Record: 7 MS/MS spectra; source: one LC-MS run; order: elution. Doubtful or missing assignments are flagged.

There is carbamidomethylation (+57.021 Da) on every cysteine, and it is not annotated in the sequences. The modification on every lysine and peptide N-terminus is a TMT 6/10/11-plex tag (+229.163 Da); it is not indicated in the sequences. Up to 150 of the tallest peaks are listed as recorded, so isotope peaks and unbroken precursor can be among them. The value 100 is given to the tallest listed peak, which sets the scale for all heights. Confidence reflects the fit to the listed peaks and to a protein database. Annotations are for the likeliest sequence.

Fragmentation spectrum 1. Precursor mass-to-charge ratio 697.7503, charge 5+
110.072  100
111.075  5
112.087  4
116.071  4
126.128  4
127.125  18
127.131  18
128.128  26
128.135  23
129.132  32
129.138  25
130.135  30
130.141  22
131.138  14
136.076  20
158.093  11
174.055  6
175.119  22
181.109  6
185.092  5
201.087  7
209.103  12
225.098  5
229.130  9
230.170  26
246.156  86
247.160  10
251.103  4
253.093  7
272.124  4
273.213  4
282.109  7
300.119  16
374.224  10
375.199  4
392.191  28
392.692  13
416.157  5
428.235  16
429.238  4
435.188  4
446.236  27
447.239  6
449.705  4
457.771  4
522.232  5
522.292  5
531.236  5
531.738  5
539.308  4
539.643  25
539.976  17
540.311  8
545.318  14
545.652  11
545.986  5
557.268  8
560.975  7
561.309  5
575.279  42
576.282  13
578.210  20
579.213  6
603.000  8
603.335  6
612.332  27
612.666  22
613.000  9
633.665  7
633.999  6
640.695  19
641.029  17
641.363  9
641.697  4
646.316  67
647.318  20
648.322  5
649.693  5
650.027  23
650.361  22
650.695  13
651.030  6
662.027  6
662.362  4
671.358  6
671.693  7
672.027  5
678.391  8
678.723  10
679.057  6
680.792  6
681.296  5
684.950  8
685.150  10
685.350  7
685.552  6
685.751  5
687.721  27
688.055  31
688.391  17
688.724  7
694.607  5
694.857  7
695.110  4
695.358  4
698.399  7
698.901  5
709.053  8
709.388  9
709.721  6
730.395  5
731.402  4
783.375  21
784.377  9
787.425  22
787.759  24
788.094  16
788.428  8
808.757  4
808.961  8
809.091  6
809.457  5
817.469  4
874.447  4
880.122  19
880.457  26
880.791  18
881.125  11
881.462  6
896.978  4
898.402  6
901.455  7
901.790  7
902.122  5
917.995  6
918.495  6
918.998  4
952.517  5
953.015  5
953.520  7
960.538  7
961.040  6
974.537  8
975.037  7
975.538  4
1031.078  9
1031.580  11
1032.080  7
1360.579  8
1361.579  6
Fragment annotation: 175.119 [y1], 246.156 [y2], 375.199 [y3], 446.236 [y4], 575.279 [y5], 646.316 [y6], 783.375 [y7], 392.191 [y7++], 898.402 [y8], 449.705 [y8++], 531.236 [y9++], 1360.579 [y12], 680.792 [y12++], 560.975 [b8+++], 633.665 [b9+++], 671.358 [b10+++], 709.053 [b11+++], 808.757 [b14+++], 901.455 [b16+++], 158.093 [y1-NH3], 229.130 [y2-NH3], 557.268 [y5-H2O], 522.232 [y9-H2O++], 428.235 [b2-CH4SO], 684.950 [prec-CH4SO^5], 181.109 [int. HA-CO], 185.092 [int. PS], 201.087 [int. AE], 209.103 [int. HA], 225.098 [int. DH-CO], 253.093 [int. DH], 272.124 [int. AEA], 282.109 [int. PSD-H2O], 300.119 [int. PSD], 416.157 [int. YDH], 578.210 [int. PSDYD], 110.072 [immonium H], 112.087 [immonium R-NH3], 136.076 [immonium Y], 230.170 [intact tag], 126.128 [reporter], 127.125 [reporter], 127.131 [reporter], 128.128 [reporter], 128.135 [reporter], 129.132 [reporter], 129.138 [reporter], 130.135 [reporter], 130.141 [reporter], 131.138 [reporter], 111.075 [immonium H isotope], 247.160 [y2 isotope], 392.692 [y7++ isotope], 429.238 [b2-CH4SO isotope], 447.239 [y4 isotope], 531.738 [y9++ isotope], 561.309 [b8+++ isotope], 576.282 [y5 isotope], 579.213 [int. PSDYD isotope], 633.999 [b9+++ isotope], 647.318 [y6 isotope], 648.322 [y6 2nd isotope], 671.693 [b10+++ isotope], 672.027 [b10+++ 2nd isotope], 681.296 [y12++ isotope], 685.150 [prec-CH4SO^5 isotope], 685.350 [prec-CH4SO^5 2nd isotope], 685.552 [prec-CH4SO^5 3rd isotope], 709.388 [b11+++ isotope], 709.721 [b11+++ 2nd isotope], 784.377 [y7 isotope], 809.091 [b14+++ isotope], 901.790 [b16+++ isotope], 902.122 [b16+++ 2nd isotope], 1361.579 [y12 isotope]
Top candidate: M[+15.9949]DKEETKDW[+31.9898]ILPSDYDHAEAEAR, favoured, 80%

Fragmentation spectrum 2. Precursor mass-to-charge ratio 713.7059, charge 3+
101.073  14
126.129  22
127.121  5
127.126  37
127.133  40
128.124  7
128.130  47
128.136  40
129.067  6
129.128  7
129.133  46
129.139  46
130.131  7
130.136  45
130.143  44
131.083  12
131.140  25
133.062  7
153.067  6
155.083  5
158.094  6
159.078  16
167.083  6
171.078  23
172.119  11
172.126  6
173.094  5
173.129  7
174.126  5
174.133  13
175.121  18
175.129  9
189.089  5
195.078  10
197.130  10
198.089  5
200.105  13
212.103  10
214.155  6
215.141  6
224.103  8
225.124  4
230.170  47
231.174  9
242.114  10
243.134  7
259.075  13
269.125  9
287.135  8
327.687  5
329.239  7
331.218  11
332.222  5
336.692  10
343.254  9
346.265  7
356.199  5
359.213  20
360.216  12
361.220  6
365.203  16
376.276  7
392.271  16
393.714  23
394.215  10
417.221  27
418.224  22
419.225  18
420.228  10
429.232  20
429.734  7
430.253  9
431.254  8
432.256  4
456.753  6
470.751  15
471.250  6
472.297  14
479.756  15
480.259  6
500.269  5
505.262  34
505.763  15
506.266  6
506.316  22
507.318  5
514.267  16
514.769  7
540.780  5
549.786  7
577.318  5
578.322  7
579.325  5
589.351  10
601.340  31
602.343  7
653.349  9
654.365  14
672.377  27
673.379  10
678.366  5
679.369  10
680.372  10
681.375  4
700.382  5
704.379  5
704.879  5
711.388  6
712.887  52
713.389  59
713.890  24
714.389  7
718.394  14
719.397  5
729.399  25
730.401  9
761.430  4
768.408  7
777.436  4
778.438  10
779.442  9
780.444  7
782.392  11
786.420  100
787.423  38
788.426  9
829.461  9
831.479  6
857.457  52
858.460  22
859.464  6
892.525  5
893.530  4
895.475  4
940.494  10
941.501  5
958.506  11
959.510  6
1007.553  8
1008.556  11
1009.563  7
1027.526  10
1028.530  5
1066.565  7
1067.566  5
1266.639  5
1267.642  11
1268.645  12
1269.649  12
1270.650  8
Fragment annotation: 376.276 [y1], 653.349 [y3], 782.392 [y4], 895.475 [y5], 343.254 [b1], 472.297 [b2], 601.340 [b3], 672.377 [b4], 729.399 [b5], 786.420 [b6], 857.457 [b7], 958.506 [b8], 654.365 [b4-H2O], 711.388 [b5-H2O], 768.408 [b6-H2O], 940.494 [b8-H2O], 1027.526 [b9-H2O], 829.461 [a7], 269.125 [int. SAQ-H2O], 287.135 [int. SAQ], 101.073 [immonium Q], 230.170 [intact tag], 126.129 [reporter], 127.121 [reporter], 127.126 [reporter], 127.133 [reporter], 128.124 [reporter], 128.130 [reporter], 128.136 [reporter], 129.128 [reporter], 129.133 [reporter], 129.139 [reporter], 130.131 [reporter], 130.136 [reporter], 130.143 [reporter], 131.140 [reporter], 231.174 [intact tag isotope], 602.343 [b3 isotope], 673.379 [b4 isotope], 730.401 [b5 isotope], 787.423 [b6 isotope], 788.426 [b6 2nd isotope], 858.460 [b7 isotope], 859.464 [b7 2nd isotope], 941.501 [b8-H2O isotope], 959.510 [b8 isotope], 1028.530 [b9-H2O isotope]
Top candidate: LEEAGGATSAQIEM[+31.9898]NK, probable, 90%
Molecular formula: C83[13C]8H153N21[15N]2O33S

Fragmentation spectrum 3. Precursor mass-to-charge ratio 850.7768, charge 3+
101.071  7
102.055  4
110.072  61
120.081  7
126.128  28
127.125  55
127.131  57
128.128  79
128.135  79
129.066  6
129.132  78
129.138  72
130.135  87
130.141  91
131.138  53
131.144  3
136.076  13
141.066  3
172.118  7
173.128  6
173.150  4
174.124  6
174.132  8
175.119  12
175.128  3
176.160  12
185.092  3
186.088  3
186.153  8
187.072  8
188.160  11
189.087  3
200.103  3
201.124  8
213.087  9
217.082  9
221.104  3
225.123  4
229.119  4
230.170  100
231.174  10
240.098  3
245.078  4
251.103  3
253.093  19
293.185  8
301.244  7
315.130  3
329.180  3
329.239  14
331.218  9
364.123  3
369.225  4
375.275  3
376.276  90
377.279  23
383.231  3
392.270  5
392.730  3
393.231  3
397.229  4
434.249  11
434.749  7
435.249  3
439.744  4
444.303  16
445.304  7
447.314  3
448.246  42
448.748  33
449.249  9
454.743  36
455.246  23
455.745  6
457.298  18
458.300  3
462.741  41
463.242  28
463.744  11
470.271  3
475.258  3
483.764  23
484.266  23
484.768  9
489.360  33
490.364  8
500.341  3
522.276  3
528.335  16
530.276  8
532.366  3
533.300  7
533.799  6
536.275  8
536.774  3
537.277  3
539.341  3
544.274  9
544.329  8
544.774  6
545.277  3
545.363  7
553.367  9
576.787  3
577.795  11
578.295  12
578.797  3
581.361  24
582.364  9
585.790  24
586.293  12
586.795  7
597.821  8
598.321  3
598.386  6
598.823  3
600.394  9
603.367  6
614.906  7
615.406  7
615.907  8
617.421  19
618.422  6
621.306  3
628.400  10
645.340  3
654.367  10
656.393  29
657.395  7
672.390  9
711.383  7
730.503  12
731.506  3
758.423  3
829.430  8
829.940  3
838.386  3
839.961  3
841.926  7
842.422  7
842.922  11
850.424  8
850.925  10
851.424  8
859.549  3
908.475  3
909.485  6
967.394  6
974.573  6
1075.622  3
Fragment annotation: -
Top candidate: no peptide assigned

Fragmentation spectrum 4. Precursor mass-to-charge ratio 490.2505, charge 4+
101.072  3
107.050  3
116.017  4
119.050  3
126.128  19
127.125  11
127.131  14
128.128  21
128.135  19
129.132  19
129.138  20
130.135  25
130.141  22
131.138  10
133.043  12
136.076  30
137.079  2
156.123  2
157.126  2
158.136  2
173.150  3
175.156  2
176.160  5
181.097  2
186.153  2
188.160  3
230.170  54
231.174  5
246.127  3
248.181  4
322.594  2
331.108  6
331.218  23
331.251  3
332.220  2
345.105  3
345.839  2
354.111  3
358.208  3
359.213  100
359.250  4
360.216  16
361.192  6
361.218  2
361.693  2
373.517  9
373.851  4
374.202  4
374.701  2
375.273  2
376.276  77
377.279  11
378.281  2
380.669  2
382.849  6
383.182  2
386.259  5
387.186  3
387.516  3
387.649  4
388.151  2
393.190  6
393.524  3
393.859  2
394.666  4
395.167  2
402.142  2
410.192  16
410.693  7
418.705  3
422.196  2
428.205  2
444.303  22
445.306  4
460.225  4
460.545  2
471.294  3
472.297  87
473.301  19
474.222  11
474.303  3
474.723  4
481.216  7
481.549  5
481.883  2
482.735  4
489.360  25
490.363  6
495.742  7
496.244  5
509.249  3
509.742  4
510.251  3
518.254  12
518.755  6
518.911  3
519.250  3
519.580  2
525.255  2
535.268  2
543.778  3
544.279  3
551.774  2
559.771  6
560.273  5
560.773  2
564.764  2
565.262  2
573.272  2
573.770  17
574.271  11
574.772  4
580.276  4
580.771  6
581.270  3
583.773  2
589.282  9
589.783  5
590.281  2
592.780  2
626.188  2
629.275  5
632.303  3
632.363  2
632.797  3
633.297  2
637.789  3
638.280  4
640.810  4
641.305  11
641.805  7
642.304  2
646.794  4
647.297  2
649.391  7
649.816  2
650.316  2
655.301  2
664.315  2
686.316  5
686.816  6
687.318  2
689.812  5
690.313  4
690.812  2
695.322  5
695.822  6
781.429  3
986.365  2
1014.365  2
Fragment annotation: -
Top candidate: none found

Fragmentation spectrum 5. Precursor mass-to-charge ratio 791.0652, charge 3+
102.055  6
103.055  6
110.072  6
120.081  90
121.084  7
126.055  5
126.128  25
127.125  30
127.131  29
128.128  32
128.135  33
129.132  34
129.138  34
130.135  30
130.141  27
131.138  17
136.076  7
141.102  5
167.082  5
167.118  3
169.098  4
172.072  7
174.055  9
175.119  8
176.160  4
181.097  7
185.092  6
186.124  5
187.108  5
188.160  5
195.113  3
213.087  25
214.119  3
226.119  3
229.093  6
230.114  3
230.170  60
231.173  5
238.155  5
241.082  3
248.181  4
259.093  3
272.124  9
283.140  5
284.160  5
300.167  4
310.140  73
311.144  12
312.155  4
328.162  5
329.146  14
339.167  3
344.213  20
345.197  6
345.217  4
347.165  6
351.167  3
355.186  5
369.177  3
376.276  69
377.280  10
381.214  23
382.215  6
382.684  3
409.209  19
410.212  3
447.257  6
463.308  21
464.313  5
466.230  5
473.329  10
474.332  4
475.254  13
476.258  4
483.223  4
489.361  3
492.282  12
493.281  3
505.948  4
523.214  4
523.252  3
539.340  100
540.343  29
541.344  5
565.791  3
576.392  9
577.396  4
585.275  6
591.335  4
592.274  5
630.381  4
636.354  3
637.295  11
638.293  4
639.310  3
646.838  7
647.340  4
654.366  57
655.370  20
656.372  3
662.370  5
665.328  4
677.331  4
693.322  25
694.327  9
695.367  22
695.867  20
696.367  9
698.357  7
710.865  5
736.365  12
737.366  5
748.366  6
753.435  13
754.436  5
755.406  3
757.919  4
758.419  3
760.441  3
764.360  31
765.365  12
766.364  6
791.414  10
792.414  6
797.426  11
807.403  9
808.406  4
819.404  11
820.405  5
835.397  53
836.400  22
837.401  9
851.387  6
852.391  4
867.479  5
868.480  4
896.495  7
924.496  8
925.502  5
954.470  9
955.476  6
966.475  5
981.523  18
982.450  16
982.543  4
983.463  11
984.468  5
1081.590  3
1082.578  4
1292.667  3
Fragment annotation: 376.276 [y1], 539.340 [y2], 654.366 [y3], 753.435 [y4], 867.479 [y5], 924.496 [y6], 981.523 [y7], 1292.667 [y10], 646.838 [y10++], 695.367 [y11++], 344.213 [b1], 475.254 [b2], 693.322 [b3], 764.360 [b4], 835.397 [b5], 636.354 [y3-H2O], 447.257 [a2], 665.328 [a3], 736.365 [a4], 807.403 [a5], 167.118 [int. PP-CO], 172.072 [int. GN], 185.092 [int. PD-CO], 186.124 [int. NV-CO], 195.113 [int. PP], 213.087 [int. PD], 214.119 [int. NV], 229.093 [int. GGN], 272.124 [int. DVG], 310.140 [int. PPD], 312.155 [int. PDV], 328.162 [int. VGGN], 329.146 [int. NVD], 369.177 [int. PDVG], 409.209 [int. PPDV], 466.230 [int. PPDVG], 523.252 [int. PPDVGG], 120.081 [immonium F], 136.076 [immonium Y], 230.170 [intact tag], 126.128 [reporter], 127.125 [reporter], 127.131 [reporter], 128.128 [reporter], 128.135 [reporter], 129.132 [reporter], 129.138 [reporter], 130.135 [reporter], 130.141 [reporter], 131.138 [reporter], 121.084 [immonium F isotope], 231.173 [intact tag isotope], 311.144 [int. PPD isotope], 345.217 [b1 isotope], 377.280 [y1 isotope], 410.212 [int. PPDV isotope], 476.258 [b2 isotope], 540.343 [y2 isotope], 541.344 [y2 2nd isotope], 647.340 [y10++ isotope], 655.370 [y3 isotope], 656.372 [y3 2nd isotope], 694.327 [b3 isotope], 695.867 [y11++ isotope], 696.367 [y11++ 2nd isotope], 737.366 [a4 isotope], 754.436 [y4 isotope], 765.365 [b4 isotope], 766.364 [b4 2nd isotope], 808.406 [a5 isotope], 836.400 [b5 isotope], 837.401 [b5 2nd isotope], 868.480 [y5 isotope], 925.502 [y6 isotope]
Top candidate: NMW[+31.9898]AAFPPDVGGNVDYK, probable, 90%
Molecular formula: C102[13C]8H161N23[15N]2O31S

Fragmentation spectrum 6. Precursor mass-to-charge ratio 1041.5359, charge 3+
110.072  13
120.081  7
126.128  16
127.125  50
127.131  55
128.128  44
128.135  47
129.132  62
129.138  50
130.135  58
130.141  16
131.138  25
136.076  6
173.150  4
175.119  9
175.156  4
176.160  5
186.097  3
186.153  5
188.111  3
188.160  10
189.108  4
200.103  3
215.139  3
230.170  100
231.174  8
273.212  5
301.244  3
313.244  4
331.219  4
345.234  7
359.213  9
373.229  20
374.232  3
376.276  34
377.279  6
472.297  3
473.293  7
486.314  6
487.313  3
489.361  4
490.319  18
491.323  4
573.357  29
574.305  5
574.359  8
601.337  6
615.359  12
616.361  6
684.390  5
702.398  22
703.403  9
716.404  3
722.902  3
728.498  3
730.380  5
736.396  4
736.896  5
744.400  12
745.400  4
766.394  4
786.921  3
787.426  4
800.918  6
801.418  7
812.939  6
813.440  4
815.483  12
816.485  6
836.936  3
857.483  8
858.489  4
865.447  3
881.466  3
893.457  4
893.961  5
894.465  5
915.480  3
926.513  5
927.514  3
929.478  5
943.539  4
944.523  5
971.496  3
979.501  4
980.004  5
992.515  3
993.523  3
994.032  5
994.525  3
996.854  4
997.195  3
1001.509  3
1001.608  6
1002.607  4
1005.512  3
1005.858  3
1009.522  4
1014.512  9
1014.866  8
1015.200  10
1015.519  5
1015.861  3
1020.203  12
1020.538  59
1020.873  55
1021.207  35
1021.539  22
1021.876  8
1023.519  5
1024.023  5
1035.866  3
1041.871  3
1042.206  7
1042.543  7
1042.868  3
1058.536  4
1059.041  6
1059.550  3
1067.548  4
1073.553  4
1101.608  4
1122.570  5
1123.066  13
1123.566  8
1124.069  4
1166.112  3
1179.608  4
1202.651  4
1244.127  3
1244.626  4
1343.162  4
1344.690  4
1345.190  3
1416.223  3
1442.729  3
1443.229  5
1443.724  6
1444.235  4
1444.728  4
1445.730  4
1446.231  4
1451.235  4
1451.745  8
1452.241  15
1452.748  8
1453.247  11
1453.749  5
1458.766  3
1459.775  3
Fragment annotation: 376.276 [y1], 490.319 [y2], 766.394 [y4], 1451.745 [y12], 373.229 [b1], 486.314 [b2], 615.359 [b3], 744.400 [b4], 857.483 [b5], 944.523 [b6], 1073.553 [b7], 736.396 [b10++], 800.918 [b11++], 893.457 [b14++], 979.501 [b16++], 1058.536 [b18++], 1122.570 [b19++], 473.293 [y2-NH3], 573.357 [y3-CH4SO], 702.398 [y4-CH4SO], 815.483 [y5-CH4SO], 943.539 [y6-CH4SO], 1101.608 [y8-CH4SO], 574.305 [y8-H2O++], 926.513 [b6-H2O], 1014.512 [b17-NH3++], 345.234 [a1], 716.404 [a4], 1020.203 [prec-CH4SO+++], 1035.866 [prec-NH3+++], 230.170 [intact tag], 126.128 [reporter], 127.125 [reporter], 127.131 [reporter], 128.128 [reporter], 128.135 [reporter], 129.132 [reporter], 129.138 [reporter], 130.135 [reporter], 130.141 [reporter], 131.138 [reporter], 231.174 [intact tag isotope], 374.232 [b1 isotope], 377.279 [y1 isotope], 487.313 [b2 isotope], 491.323 [y2 isotope], 574.359 [y3-CH4SO isotope], 616.361 [b3 isotope], 703.403 [y4-CH4SO isotope], 736.896 [b10++ isotope], 745.400 [b4 isotope], 801.418 [b11++ isotope], 816.485 [y5-CH4SO isotope], 858.489 [b5 isotope], 893.961 [b14++ isotope], 894.465 [b14++ 2nd isotope], 927.514 [b6-H2O isotope], 980.004 [b16++ isotope], 1059.041 [b18++ isotope], 1059.550 [b18++ 2nd isotope], 1123.066 [b19++ isotope], 1123.566 [b19++ 2nd isotope], 1124.069 [b19++ 3rd isotope], 1452.748 [y12 isotope], 1453.749 [y12 2nd isotope]
Top candidate: E[+14.0157]LEEISERLEEAGGATSAQIEM[+15.9949]NK, favoured, 65% / ELE[+14.0157]EISERLEEAGGATSAQIEM[+15.9949]NK, outside chance, 10% / ELEE[+14.0157]ISERLEEAGGATSAQIEM[+15.9949]NK, outside chance, 10%
The site of the modification is ambiguous.

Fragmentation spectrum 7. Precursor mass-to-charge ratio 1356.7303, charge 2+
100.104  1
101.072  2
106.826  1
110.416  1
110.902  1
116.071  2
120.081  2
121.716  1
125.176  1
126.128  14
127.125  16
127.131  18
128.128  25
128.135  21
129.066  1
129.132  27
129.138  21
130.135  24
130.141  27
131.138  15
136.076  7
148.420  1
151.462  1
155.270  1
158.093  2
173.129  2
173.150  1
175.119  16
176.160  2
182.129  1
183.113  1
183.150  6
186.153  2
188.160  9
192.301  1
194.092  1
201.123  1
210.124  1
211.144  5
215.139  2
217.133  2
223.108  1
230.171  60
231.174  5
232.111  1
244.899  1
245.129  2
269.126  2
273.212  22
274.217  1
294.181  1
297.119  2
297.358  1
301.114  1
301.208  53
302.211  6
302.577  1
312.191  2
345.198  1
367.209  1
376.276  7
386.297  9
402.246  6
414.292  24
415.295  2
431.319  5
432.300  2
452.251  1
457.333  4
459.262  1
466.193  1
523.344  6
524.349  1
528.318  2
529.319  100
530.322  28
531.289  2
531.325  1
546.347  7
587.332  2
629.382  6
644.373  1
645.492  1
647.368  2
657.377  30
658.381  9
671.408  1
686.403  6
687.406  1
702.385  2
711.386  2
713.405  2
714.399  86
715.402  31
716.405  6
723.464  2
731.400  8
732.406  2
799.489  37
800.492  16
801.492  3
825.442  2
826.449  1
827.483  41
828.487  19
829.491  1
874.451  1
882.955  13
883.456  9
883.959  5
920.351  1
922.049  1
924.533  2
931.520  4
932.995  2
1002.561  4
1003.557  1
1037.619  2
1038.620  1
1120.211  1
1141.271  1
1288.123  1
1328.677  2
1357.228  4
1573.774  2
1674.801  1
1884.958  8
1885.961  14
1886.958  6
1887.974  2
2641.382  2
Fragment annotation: 175.119 [y1], 402.246 [y3], 531.289 [y4], 644.373 [y5], 731.400 [y6], 931.520 [y8], 1002.561 [y9], 1328.677 [y11], 1573.774 [y14], 1884.958 [y17], 301.208 [b1], 414.292 [b2], 529.319 [b3], 657.377 [b4], 714.399 [b5], 827.483 [b6], 924.533 [b7], 1037.619 [b8], 158.093 [y1-NH3], 273.212 [a1], 386.297 [a2], 629.382 [a4], 686.403 [a5], 799.489 [a6], 173.129 [int. TV-CO], 183.113 [int. TV-H2O], 183.150 [int. IP-CO], 201.123 [int. TV], 211.144 [int. IP], 215.139 [int. IT], 294.181 [int. PIT-H2O], 301.114 [int. DQG], 312.191 [int. PIT], 101.072 [immonium Q], 136.076 [immonium Y], 230.171 [intact tag], 126.128 [reporter], 127.125 [reporter], 127.131 [reporter], 128.128 [reporter], 128.135 [reporter], 129.132 [reporter], 129.138 [reporter], 130.135 [reporter], 130.141 [reporter], 131.138 [reporter], 231.174 [intact tag isotope], 274.217 [a1 isotope], 302.211 [b1 isotope], 415.295 [b2 isotope], 530.322 [b3 isotope], 531.325 [b3 2nd isotope], 658.381 [b4 isotope], 687.406 [a5 isotope], 715.402 [b5 isotope], 716.405 [b5 2nd isotope], 732.406 [y6 isotope], 800.492 [a6 isotope], 801.492 [a6 2nd isotope], 828.487 [b6 isotope], 829.491 [b6 2nd isotope], 1003.557 [y9 isotope], 1038.620 [b8 isotope], 1885.961 [y17 isotope], 1886.958 [y17 2nd isotope], 1887.974 [y17 3rd isotope]
Top candidate: ALDQGIPITSASYYATVSLEQVR selected as M+1, secure, 99%
Molecular formula: C118[13C]4H196N29[15N]O39

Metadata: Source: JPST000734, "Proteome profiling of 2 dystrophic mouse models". Biological source: Mus musculus. Protein cleavage by trypsin. The instrument was Q Exactive, and the fragmentation method was HCD.